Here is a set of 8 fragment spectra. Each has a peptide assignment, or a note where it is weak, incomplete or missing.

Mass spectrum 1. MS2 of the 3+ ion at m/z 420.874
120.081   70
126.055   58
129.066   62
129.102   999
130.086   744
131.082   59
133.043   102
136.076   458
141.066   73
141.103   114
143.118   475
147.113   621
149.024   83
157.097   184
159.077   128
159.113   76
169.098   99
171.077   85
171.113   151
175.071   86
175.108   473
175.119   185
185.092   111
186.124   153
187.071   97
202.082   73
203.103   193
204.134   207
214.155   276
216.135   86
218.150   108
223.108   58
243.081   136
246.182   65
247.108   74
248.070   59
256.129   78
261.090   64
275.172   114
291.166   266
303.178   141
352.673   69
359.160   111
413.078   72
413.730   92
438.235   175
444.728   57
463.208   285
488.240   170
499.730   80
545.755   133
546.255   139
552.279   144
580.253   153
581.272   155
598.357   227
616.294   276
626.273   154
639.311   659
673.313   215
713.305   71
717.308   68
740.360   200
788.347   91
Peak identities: 147.113 y(1) +K, 218.150 y(2) +A, 616.294 y(5) +PDE(cam), 673.313 y(6) +G, 444.728 y(8)^2+ +SK, 488.240 y(9)^2+ +S, 545.755 y(10)^2+ +D, 581.272 y(11)^2+ +A, 171.113 b(2) +VA, 129.102 y(1)-H2O, 130.086 y(1)-NH3, 143.118 a(2), 546.255 y(10)^2+ isotope
Rank 1: VADSSKGPDE(cam)AK
How sure: speculative, 35%
Lower-ranked matches: VADSSKGPD(cam)EAK (speculative, 35%); other (speculative, 30%)

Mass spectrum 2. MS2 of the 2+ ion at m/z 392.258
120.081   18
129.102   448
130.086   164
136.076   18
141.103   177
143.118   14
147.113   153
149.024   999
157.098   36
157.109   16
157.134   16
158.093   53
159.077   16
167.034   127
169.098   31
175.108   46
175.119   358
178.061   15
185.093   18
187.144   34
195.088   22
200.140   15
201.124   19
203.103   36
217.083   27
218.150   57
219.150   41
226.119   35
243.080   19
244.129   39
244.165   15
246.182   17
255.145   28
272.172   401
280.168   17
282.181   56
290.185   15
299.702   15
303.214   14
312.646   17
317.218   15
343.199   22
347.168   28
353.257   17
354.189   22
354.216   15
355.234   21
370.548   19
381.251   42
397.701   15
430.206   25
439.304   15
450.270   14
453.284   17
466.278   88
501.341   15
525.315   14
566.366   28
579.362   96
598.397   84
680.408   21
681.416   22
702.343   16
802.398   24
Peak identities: 147.113 y(1) +K, 218.150 y(2) +A, 317.218 y(3) +V, 501.341 y(5) +AL, 598.397 y(6) +P, 299.702 y(6)^2+, 354.216 b(3) +(cam)-KPA, 566.366 b(5) +LV, 129.102 y(1)-H2O, 130.086 y(1)-NH3, 200.140 y(2)-H2O, 201.124 y(2)-NH3, 450.270 b(4)-NH3
Rank 1: (cam)-KPALVAK
How sure: speculative, 20%
Lower-ranked matches: K(cam)PALVAK (speculative, 20%); other (tentative, 60%)

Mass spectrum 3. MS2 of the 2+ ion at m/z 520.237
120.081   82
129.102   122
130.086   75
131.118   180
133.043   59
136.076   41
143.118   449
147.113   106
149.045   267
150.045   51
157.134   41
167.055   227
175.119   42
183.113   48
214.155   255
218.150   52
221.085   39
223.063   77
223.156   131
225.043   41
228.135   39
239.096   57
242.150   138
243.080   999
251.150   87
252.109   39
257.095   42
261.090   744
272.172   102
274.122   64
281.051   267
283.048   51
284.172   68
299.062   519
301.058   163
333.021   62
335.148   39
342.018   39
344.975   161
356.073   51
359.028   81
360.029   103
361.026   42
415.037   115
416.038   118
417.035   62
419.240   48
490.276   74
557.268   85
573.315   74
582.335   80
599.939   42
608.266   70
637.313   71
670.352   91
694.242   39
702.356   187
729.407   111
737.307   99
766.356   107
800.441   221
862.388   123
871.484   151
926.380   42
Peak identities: 175.119 y(1) +R, 272.172 y(2) +P, 419.240 y(3) +F, 490.276 y(4) +A, 637.313 y(5) +M(ox), 766.356 y(6) +E, 926.380 y(7) +C(cam), 274.122 b(2) +LC(cam), 573.315 y(5)-CH4SO, 702.356 y(6)-CH4SO, 862.388 y(7)-CH4SO, 120.081 imm F, 133.043 imm C(cam)
Rank 1: LC(cam)EM(ox)AFPR
How sure: good, 90%
Lower-ranked matches: none
Modifications: carbamidomethylation on C2 and oxidation on M4
Matched intensity: 13%
Bond coverage: 7 of 7
From protein: Interleukin enhancer-binding factor 2 (ILF2, Q12905)

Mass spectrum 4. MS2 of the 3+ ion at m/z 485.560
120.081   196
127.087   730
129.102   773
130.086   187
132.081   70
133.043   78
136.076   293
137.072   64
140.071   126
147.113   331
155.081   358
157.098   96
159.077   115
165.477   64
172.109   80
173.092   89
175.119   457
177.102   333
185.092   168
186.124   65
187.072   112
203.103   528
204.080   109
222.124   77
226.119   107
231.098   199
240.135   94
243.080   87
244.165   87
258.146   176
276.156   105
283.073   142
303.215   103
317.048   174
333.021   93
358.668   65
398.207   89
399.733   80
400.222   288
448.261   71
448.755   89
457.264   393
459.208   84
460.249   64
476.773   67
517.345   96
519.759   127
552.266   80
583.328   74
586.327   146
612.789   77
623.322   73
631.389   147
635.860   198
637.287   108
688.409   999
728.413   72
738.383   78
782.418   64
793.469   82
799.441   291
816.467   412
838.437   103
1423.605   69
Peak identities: 147.113 y(1) +K, 276.156 y(2) +E, 203.103 y(3)^2+ +E, 552.266 y(4) +F, 838.437 y(6) +K(cam)T, 519.759 y(8)^2+ +AE, 612.789 y(10)^2+ +AD, 231.098 b(2) +TE, 129.102 y(1)-H2O, 130.086 y(1)-NH3, 258.146 y(2)-H2O, 120.081 imm F
Rank 1: TEADAEK(cam)TFEEK
How sure: fair, 70%
Lower-ranked matches: other (speculative, 30%)

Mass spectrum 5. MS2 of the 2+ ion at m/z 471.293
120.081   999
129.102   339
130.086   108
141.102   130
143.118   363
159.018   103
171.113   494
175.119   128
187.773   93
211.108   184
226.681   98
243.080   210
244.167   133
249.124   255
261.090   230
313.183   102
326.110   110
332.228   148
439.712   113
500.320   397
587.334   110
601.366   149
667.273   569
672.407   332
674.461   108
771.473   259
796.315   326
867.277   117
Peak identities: 332.228 y(2) +K(cam)K, 500.320 y(4) +PA, 601.366 y(5) +T, 672.407 y(6) +A, 771.473 y(7) +V, 171.113 b(2) +VA, 129.102 y(1)-H2O, 130.086 y(1)-NH3, 143.118 a(2)
Rank 1: VAVATPAK(cam)K
How sure: fair, 75%
Lower-ranked matches: other (speculative, 25%)

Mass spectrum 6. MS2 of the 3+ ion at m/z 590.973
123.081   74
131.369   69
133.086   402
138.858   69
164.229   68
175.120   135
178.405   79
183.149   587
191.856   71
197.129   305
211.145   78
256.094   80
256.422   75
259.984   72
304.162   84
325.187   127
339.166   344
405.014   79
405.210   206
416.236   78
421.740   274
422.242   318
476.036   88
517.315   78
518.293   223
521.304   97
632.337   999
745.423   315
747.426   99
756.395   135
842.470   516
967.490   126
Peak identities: 175.120 y(1) +R, 304.162 y(2) +E, 405.210 y(3) +T, 632.337 y(5) +VQ, 745.423 y(6) +I, 842.470 y(7) +P, 421.740 y(7)^2+, 422.242 y(7)^2+ isotope
Rank 1: LHGRSFDDPIVQTER selected as M+1
How sure: good, 85%
Lower-ranked matches: other (speculative, 15%)
Modifications: none
Matched intensity: 45%
Bond coverage: 6 of 14
From protein: Heat shock 70 kDa protein 4L (HSPA4L, O95757)

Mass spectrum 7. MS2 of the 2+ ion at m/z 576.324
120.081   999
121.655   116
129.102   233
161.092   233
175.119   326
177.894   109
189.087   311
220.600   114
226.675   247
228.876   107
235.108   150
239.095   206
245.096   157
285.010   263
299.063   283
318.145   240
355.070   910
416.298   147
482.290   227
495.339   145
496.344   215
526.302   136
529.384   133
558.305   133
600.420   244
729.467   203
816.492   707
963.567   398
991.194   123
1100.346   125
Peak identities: 175.119 y(1) +R, 416.298 y(3) +LK, 529.384 y(4) +L, 600.420 y(5) +A, 729.467 y(6) +E, 816.492 y(7) +S, 963.567 y(8) +F, 482.290 y(8)^2+, 189.087 b(2) +TS, 318.145 b(3)-H2O, 161.092 a(2), 235.108 internal SF, 120.081 imm F
Rank 1: TSFSEALLKR
How sure: firm, 99%
Lower-ranked matches: none
Modifications: none
Matched intensity: 54%
Bond coverage: 7 of 9
From protein: Interleukin enhancer-binding factor 2 (ILF2, Q12905)

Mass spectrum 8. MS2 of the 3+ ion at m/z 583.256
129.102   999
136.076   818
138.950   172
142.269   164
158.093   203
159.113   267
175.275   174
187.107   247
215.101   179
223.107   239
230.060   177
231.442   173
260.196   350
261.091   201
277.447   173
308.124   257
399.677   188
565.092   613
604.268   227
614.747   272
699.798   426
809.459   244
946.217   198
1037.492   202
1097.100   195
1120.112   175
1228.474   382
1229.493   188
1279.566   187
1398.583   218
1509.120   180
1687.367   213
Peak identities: 604.268 y(5), 399.677 y(6)^2+ +H(cam), 1228.474 y(10), 614.747 y(10)^2+, 1398.583 y(12) +GI, 699.798 y(12)^2+, 187.107 b(2) +VS, 158.093 y(1)-NH3, 159.113 a(2), 308.124 internal SYG, 136.076 imm Y
Rank 1: VSYGIGDEEH(cam)DQEGR
How sure: speculative, 35%
Lower-ranked matches: other (fair, 65%)

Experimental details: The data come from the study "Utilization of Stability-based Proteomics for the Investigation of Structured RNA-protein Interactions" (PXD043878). The biological material was derived from Homo sapiens. Recorded for this sample: strain: LNCaP; material: nuclear lysate. The proteins underwent trypsin digestion. Acquired on Orbitrap Exploris 480 with HCD.